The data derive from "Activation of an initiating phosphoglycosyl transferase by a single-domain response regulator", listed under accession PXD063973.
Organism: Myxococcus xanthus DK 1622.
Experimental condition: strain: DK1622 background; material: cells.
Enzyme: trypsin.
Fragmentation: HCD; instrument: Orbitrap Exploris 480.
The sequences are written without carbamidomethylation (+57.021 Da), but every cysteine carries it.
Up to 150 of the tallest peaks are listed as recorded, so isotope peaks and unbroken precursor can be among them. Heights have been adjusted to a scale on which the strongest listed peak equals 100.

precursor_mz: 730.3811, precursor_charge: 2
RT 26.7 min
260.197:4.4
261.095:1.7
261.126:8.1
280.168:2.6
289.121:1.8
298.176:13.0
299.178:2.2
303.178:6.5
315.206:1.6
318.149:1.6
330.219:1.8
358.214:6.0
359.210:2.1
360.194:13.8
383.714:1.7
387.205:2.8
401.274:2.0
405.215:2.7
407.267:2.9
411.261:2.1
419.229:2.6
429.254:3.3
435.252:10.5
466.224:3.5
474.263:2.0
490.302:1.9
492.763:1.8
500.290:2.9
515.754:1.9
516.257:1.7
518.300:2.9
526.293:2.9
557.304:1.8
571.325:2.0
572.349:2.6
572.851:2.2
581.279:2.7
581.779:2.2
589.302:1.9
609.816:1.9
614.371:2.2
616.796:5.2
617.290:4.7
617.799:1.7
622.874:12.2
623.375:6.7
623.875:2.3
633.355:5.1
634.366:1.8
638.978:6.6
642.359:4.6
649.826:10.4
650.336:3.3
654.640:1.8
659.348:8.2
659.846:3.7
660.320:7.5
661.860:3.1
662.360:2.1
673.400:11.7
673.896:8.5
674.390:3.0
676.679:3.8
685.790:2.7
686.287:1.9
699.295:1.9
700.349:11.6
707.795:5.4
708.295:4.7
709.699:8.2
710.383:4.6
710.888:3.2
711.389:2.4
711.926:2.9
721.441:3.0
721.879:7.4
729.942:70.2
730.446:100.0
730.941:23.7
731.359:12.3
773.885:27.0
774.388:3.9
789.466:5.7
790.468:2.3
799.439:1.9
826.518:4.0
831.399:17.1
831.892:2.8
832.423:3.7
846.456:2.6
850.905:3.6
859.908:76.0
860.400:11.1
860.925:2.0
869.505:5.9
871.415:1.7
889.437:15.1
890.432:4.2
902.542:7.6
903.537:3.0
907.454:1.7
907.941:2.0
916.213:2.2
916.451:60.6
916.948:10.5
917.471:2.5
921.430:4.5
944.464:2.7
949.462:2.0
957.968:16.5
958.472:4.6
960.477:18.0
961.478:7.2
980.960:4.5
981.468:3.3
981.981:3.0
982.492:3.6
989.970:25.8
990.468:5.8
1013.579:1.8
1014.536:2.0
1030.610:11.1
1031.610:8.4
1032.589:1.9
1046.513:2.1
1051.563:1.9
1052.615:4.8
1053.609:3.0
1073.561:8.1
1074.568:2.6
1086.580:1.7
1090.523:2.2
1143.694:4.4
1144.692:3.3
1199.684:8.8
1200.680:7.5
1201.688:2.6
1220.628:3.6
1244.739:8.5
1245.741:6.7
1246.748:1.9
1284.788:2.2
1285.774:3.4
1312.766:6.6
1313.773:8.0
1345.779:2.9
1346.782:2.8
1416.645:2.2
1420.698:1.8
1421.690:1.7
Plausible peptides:
1. AAPFIAGTAALEDGR (fairly confident)
Mods: none; Monoisotopic mass: 1458.7467 Da
Ion assignments: 359.21 a(4), 387.21 b(4), 500.29 b(5), 571.33 b(6), 589.30 y(5), 650.34 y(13)-H2O(2+), 659.35 y(13)(2+), 659.85 y(13)(2+) iso1, 721.88 prec-NH3(2+), 832.42 y(8), 871.42 y(9)-H2O, 889.44 y(9), 960.48 y(10), 961.48 y(10) iso1, 1073.56 y(11), 1074.57 y(11) iso1, 1220.63 y(12)
Probable second peptide in the scan: ITTIQIRPEFIK/2 at m/z 729.94, with 260.20 y(2), 407.27 y(3), 789.47 y(6), 826.52 b(7), 902.54 y(7), 1030.61 y(8), 1052.62 b(9), 1143.69 y(9), 1199.68 b(10), 1244.74 y(10), 1312.77 b(11), 1345.78 y(11)